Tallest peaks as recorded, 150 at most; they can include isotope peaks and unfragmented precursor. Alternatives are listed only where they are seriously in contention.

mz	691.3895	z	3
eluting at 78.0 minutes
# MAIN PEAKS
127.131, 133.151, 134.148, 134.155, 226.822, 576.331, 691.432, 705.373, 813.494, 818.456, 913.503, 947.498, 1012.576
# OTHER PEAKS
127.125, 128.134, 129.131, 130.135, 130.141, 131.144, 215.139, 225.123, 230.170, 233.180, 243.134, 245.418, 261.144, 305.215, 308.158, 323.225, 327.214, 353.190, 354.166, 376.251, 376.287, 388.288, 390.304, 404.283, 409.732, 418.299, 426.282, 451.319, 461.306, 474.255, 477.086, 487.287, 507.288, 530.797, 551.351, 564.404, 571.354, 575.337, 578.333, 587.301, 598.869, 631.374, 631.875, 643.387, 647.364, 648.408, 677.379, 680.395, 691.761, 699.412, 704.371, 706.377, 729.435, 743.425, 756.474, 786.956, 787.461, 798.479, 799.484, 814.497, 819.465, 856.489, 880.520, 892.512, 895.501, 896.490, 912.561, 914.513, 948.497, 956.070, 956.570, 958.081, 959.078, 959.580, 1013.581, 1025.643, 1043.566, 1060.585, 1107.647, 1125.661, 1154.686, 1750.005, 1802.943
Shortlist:
1. (tmtpro)-AEAELEQTFGQLK(tmtpro) (more likely than not)
Assignments: 451.319 -> y1; 564.404 -> y2; 1125.661 -> y7; 376.251 -> b1; 576.331 -> b3; 705.373 -> b4; 818.456 -> b5; 947.498 -> b6; 1107.647 -> y7-H2O; 487.287 -> b2-H2O; 677.379 -> a4; 305.215 -> whole tag; 127.125 -> tag reporter; 127.131 -> tag reporter; 128.134 -> tag reporter; 129.131 -> tag reporter; 130.135 -> tag reporter; 130.141 -> tag reporter; 131.144 -> tag reporter; 133.151 -> tag reporter; 134.148 -> tag reporter; 134.155 -> tag reporter; 706.377 -> b4 13C; 819.465 -> b5 13C; 948.497 -> b6 13C

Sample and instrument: Enzymatic digestion was performed using trypsin. The measurements were made on Orbitrap Fusion Lumos.